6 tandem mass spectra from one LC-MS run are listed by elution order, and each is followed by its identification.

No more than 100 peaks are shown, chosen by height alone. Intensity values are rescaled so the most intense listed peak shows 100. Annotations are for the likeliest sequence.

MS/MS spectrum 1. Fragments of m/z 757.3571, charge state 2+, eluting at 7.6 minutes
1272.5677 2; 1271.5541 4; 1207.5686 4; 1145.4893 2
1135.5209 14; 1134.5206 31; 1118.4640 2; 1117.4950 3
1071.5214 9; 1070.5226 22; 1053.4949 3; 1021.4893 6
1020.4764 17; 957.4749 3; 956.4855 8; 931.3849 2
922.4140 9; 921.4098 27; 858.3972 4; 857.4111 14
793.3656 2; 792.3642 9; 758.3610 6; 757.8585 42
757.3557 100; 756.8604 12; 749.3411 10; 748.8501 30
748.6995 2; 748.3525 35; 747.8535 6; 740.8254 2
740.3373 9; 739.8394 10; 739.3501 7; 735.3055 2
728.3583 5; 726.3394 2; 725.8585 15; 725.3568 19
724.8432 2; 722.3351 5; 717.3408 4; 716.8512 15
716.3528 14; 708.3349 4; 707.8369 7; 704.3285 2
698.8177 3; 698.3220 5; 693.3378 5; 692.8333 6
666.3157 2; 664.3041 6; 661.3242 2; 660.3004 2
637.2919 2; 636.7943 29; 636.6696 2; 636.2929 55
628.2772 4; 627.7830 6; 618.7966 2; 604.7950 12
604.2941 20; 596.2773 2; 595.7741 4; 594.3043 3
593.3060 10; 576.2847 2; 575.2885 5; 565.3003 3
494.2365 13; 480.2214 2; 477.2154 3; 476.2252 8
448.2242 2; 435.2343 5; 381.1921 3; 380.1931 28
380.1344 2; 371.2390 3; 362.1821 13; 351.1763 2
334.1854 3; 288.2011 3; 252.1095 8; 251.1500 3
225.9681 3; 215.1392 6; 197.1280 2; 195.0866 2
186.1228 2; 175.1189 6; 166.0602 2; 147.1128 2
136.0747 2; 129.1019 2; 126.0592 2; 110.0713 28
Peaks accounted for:
* 175.1189 = y1 +R
* 288.2011 = y2 +L
* 435.2343 = y3 +M[+15.9949]
* 664.3041 = y5 +ND
* 792.3642 = y6 +Q
* 921.4098 = y7 +E
* 1020.4764 = y8 +V
* 1134.5206 = y9 +N
* 636.2929 = y10^2 +H
* 692.8333 = y11^2 +I
* 380.1931 = b3 +EIH
* 494.2365 = b4 +N
* 593.3060 = b5 +V
* 371.2390 = y3-CH4SO
* 857.4111 = y7-CH4SO
* 1070.5226 = y9-CH4SO
* 1117.4950 = y9-NH3
* 604.2941 = y10-CH4SO^2
* 627.7830 = y10-NH3^2
* 362.1821 = b3-H2O
* 476.2252 = b4-H2O
* 477.2154 = b4-NH3
* 575.2885 = b5-H2O
* 576.2847 = b5-NH3
* 704.3285 = b6-H2O
* 215.1392 = a2
* 725.3568 = precursor-CH4SO^2
* 748.3525 = precursor-H2O^2
* 757.3557 = precursor^2
* 251.1500 = internal IH
* 252.1095 = internal HN
* 351.1763 = internal HNV
* 480.2214 = internal HNVE
* 110.0713 = immonium H
* 594.3043 = b5+i
* 604.7950 = y10-CH4SO^2+i
* 636.7943 = y10^2+i
* 637.2919 = y10^2+2i
* 693.3378 = y11^2+i
* 725.8585 = precursor-CH4SO^2+i
* 748.8501 = precursor-H2O^2+i
* 757.8585 = precursor^2+i
* 758.3610 = precursor^2+2i
* 793.3656 = y6+i
* 922.4140 = y7+i
* 1071.5214 = y9-CH4SO+i
* 1135.5209 = y9+i
Putative IDs:
#1 EIHNVEQNDM[+15.9949]LR (confidence 99%)

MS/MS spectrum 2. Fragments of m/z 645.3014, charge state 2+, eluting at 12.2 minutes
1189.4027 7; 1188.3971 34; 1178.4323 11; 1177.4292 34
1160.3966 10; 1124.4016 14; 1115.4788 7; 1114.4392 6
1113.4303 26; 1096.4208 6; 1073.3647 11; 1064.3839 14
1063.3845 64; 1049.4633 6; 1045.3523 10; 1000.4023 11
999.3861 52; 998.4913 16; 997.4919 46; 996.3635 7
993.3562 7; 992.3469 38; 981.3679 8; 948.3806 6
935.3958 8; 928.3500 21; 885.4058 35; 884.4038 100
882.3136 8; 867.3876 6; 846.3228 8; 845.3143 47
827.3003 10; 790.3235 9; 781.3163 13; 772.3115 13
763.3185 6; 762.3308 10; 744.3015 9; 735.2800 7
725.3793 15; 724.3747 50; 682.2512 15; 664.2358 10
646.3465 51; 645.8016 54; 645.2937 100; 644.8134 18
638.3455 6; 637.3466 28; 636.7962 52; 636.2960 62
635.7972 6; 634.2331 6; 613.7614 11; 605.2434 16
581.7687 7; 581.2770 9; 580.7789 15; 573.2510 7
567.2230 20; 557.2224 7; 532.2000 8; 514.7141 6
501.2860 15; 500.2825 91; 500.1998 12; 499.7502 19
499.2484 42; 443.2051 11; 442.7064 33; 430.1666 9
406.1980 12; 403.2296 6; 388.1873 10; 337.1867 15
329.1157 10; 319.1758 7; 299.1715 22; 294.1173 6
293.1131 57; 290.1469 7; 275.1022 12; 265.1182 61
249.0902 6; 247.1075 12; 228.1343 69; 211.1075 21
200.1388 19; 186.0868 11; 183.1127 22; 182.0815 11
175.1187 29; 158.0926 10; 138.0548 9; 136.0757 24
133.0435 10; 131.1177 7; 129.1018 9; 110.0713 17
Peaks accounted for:
* 175.1187 = y1 +R
* 290.1469 = y2 +D
* 403.2296 = y3 +L
* 500.2825 = y4 +P
* 637.3466 = y5 +H
* 319.1758 = y5^2
* 724.3747 = y6 +S
* 884.4038 = y7 +C[+57.0215]
* 442.7064 = y7^2
* 997.4919 = y8 +I
* 499.2484 = y8^2
* 580.7789 = y9^2 +Y
* 293.1131 = b2 +EY
* 406.1980 = b3 +I
* 790.3235 = b6 +C[+57.0215]SH
* 1115.4788 = b9 +PLD
* 158.0926 = y1-NH3
* 867.3876 = y7-NH3
* 275.1022 = b2-H2O
* 388.1873 = b3-H2O
* 772.3115 = b6-H2O
* 265.1182 = a2
* 636.2960 = precursor-H2O^2
* 110.0713 = immonium H
* 133.0435 = immonium C(cam)
* 136.0757 = immonium Y
* 294.1173 = b2+i
* 443.2051 = y7^2+i
* 499.7502 = y8^2+i
* 501.2860 = y4+i
* 581.2770 = y9^2+i
* 636.7962 = precursor-H2O^2+i
* 638.3455 = y5+i
* 725.3793 = y6+i
* 885.4058 = y7+i
* 998.4913 = y8+i
Putative IDs:
#1 EYIC[+57.0215]SHPLDR (confidence 99%)

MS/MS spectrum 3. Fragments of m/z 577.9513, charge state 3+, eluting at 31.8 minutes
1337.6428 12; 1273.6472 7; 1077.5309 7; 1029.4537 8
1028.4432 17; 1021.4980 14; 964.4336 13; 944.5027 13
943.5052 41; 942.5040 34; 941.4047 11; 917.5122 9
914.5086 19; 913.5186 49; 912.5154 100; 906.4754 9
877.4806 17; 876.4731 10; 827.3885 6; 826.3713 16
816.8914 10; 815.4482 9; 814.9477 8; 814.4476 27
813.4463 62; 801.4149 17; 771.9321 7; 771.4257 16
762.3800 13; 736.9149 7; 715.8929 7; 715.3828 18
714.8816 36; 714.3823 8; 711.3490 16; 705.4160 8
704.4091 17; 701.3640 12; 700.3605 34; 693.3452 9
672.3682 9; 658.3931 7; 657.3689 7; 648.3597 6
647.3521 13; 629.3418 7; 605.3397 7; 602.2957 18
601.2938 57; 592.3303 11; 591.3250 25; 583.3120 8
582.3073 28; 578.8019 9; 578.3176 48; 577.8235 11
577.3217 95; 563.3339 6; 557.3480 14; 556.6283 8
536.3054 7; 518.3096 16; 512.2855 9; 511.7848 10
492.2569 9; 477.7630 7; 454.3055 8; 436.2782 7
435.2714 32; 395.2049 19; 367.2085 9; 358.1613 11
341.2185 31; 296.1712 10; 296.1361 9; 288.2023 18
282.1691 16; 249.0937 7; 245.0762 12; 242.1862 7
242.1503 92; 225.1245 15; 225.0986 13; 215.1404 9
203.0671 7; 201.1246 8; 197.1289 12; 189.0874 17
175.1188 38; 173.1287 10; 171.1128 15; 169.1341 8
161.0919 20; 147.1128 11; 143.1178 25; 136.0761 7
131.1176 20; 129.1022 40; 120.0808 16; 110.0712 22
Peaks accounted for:
* 175.1188 = y1 +R
* 288.2023 = y2 +L
* 435.2714 = y3 +F
* 582.3073 = y4 +M[+15.9949]
* 711.3490 = y5 +E
* 826.3713 = y6 +D
* 941.4047 = y7 +D
* 1028.4432 = y8 +S
* 1337.6428 = y11 +PVL
* 816.8914 = y14^2 +ASH
* 171.1128 = b2 +VA
* 395.2049 = b4 +SH
* 492.2569 = b5 +P
* 591.3250 = b6 +V
* 704.4091 = b7 +L
* 906.4754 = b9 +SD
* 1021.4980 = b10 +D
* 518.3096 = y4-CH4SO
* 647.3521 = y5-CH4SO
* 693.3452 = y5-H2O
* 762.3800 = y6-CH4SO
* 964.4336 = y8-CH4SO
* 1273.6472 = y11-CH4SO
* 143.1178 = a2
* 367.2085 = a4
* 563.3339 = a6
* 296.1361 = internal ASH
* 110.0712 = immonium H
* 120.0808 = immonium F
* 436.2782 = y3+i
* 583.3120 = y4+i
* 592.3303 = b6+i
* 648.3597 = y5-CH4SO+i
* 705.4160 = b7+i
* 1029.4537 = y8+i
Putative IDs:
#1 VASHPVLSDDEM[+15.9949]FLR (confidence 99%)

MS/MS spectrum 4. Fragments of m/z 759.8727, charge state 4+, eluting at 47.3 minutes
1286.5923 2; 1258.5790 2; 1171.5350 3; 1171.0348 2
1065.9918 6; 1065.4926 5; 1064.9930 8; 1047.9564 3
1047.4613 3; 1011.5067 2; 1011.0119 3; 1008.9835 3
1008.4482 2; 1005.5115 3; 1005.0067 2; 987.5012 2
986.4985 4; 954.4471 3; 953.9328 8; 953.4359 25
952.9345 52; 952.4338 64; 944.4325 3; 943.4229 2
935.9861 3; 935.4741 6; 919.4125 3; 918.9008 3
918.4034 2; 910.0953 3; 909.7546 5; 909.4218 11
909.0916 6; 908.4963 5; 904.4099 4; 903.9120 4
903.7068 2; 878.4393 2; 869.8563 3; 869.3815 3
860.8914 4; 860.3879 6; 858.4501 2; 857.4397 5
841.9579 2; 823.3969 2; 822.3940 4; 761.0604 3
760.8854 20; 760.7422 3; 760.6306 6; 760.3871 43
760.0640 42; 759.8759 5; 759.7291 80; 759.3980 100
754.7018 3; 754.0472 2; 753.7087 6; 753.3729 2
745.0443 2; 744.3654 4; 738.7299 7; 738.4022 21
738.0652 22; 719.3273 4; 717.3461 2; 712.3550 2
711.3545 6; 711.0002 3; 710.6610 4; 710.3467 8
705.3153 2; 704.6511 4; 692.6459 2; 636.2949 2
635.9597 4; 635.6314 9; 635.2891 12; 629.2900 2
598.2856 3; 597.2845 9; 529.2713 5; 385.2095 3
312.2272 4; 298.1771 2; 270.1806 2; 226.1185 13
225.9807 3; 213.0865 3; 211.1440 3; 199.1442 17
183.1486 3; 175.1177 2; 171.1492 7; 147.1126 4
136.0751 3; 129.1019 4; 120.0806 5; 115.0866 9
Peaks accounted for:
* 175.1177 = y1 +R
* 529.2713 = y5
* 744.3654 = y7 +QS
* 857.4397 = y8 +I
* 986.4985 = y9 +E
* 1286.5923 = y11 +YH
* 860.3879 = y15^2
* 903.9120 = y16^2 +S
* 952.4338 = y17^2 +P
* 635.2891 = y17^3
* 1064.9930 = y19^2 +PQ
* 1171.0348 = y21^2 +PD
* 909.0916 = y25^3
* 199.1442 = b2 +VV
* 312.2272 = b3 +L
* 908.4963 = b9
* 943.4229 = y17-H2O^2
* 171.1492 = a2
* 759.8759 = precursor^4
* 183.1486 = internal LP-CO
* 211.1440 = internal LP
* 213.0865 = internal PD
* 226.1185 = internal PQ
* 298.1771 = internal PLS
* 385.2095 = internal PLSS
* 597.2845 = internal PLSSPD
* 136.0751 = immonium Y
* 598.2856 = internal PLSSPD+i
* 858.4501 = y8+i
* 860.8914 = y15^2+i
* 904.4099 = y16^2+i
* 909.4218 = y25^3+i
* 909.7546 = y25^3+2i
* 910.0953 = y25^3+3i
* 952.9345 = y17^2+i
* 953.4359 = y17^2+2i
* 953.9328 = y17^2+3i
* 987.5012 = y9+i
* 1065.4926 = y19^2+i
* 1065.9918 = y19^2+2i
* 1171.5350 = y21^2+i
Putative IDs:
#1 VVLPLSSPDPQPSSSC[+57.0215]VYHEIQSPGAER (confidence 90%)

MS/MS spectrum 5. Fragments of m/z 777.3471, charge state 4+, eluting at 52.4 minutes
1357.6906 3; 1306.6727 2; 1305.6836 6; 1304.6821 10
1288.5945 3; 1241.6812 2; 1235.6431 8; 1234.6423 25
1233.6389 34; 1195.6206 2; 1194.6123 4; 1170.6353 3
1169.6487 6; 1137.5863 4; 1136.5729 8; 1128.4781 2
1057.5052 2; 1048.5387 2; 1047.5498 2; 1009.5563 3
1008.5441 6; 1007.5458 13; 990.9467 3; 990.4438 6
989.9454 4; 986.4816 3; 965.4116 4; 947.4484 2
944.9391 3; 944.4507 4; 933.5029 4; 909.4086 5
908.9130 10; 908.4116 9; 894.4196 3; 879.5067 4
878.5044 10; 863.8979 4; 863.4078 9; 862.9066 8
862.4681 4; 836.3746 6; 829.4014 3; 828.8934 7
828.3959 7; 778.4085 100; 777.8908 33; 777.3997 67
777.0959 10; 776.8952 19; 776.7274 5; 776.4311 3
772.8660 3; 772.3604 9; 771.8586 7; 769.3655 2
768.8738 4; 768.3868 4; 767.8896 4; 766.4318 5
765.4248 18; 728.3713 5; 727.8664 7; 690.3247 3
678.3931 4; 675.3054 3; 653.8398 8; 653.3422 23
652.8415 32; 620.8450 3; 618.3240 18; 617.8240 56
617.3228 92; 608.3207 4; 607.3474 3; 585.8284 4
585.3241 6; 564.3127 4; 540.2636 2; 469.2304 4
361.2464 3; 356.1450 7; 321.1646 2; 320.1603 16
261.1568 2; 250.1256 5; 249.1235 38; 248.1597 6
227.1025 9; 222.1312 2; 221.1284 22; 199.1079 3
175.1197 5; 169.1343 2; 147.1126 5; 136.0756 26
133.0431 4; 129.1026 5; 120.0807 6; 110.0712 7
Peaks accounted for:
* 175.1197 = y1 +R
* 836.3746 = y6
* 965.4116 = y7 +E
* 1128.4781 = y8 +Y
* 690.3247 = b12^2
* 771.8586 = b13^2 +Y
* 828.3959 = b14^2 +L
* 908.4116 = b15^2 +C[+57.0215]
* 989.9454 = b16^2 +Y
* 120.0807 = b2-NH3^2
* 564.3127 = b5-NH3
* 110.0712 = immonium H
* 133.0431 = immonium C(cam)
* 136.0756 = immonium Y
* 772.3604 = b13^2+i
* 772.8660 = b13^2+2i
* 828.8934 = b14^2+i
* 829.4014 = b14^2+2i
* 908.9130 = b15^2+i
* 909.4086 = b15^2+2i
* 990.4438 = b16^2+i
* 990.9467 = b16^2+2i
Putative IDs:
#1 RVPDLTEC[+57.0215]VHGDYLC[+57.0215]YYEAEM[+15.9949]QWR (confidence 90%)
Likely also present: TFAPEEISAM[+15.9949]VLTK/2 at m/z 776.90, with y1 147.1126, y2 248.1597, b2 249.1235, b3 320.1603, y3 361.2464, y5 607.3474, y8 878.5044, y9 1007.5458, y11 1233.6389, y12 1304.6821

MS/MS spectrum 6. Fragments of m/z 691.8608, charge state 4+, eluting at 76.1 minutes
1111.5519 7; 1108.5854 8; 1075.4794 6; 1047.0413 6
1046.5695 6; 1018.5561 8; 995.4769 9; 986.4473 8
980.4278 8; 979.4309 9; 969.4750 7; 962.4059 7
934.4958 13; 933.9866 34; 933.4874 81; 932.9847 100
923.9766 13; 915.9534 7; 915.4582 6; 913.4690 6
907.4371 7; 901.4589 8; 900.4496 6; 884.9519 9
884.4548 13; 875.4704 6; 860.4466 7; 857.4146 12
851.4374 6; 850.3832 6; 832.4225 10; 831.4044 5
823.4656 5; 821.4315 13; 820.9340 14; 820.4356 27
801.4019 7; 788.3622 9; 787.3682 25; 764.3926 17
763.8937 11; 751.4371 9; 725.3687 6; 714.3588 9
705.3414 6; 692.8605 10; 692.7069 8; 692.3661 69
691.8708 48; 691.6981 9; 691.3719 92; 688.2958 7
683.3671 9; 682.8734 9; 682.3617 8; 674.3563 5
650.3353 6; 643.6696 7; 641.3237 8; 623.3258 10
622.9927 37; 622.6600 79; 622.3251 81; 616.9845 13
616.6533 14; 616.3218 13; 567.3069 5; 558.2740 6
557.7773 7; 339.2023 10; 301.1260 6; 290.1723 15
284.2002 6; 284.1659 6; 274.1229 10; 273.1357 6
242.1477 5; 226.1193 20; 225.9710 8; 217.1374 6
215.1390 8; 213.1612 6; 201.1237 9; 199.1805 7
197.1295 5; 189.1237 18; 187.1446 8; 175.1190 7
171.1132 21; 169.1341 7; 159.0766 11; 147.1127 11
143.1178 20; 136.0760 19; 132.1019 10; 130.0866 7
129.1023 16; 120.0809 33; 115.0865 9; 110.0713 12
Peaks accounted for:
* 147.1127 = y1 +K
* 641.3237 = y5
* 857.4146 = y7 +TD
* 986.4473 = y8 +E
* 557.7773 = y9^2 +K
* 714.3588 = y12^2 +EAL
* 763.8937 = y13^2 +V
* 820.4356 = y14^2 +L
* 884.4548 = y15^2 +Q
* 932.9847 = y16^2 +P
* 622.3251 = y16^3
* 1046.5695 = y19^2 +GGI
* 171.1132 = b2 +VA
* 284.2002 = b3 +L
* 787.3682 = b8
* 900.4496 = b9 +I
* 129.1023 = y1-H2O
* 130.0866 = y1-NH3
* 705.3414 = y12-H2O^2
* 875.4704 = y15-H2O^2
* 923.9766 = y16-H2O^2
* 1111.5519 = b21-NH3^2
* 143.1178 = a2
* 213.1612 = internal LV
* 226.1193 = internal PQ
* 339.2023 = internal IPQ
* 110.0713 = immonium H
* 558.2740 = y9^2+i
* 622.6600 = y16^3+i
* 622.9927 = y16^3+2i
* 623.3258 = y16^3+3i
* 764.3926 = y13^2+i
* 820.9340 = y14^2+i
* 821.4315 = y14^2+2i
* 884.9519 = y15^2+i
* 933.4874 = y16^2+i
* 933.9866 = y16^2+2i
* 934.4958 = y16^2+3i
Putative IDs:
#1 VALMEEGGIPQLVEALKETDDELHK (confidence 99%)

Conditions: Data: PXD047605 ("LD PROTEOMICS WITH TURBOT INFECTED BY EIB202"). The sample comes from Scophthalmus maximus. Cleavage enzyme: trypsin. Run on Q Exactive HF, fragmented with HCD.